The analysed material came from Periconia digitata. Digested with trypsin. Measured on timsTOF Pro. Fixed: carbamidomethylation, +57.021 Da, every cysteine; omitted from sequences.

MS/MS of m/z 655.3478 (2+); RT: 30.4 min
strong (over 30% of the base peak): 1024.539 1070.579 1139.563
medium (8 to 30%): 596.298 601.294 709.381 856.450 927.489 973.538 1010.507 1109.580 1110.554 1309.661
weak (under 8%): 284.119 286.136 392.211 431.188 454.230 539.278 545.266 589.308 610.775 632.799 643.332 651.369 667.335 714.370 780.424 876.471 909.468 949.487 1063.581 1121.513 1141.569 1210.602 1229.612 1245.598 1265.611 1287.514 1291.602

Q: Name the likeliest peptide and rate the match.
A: VADPAFIGFSASK
ID confidence: 0.90

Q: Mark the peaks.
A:
  286.136 b3
  392.211 y4
  431.188 int. DPAF
  454.230 b5
  539.278 y5
  596.298 y6
  601.294 b6
  709.381 y7
  714.370 b7
  856.450 y8
  909.468 y9-H2O
  927.489 y9
  1024.539 y10
  1139.563 y11
  1210.602 y12
  1309.661 precursor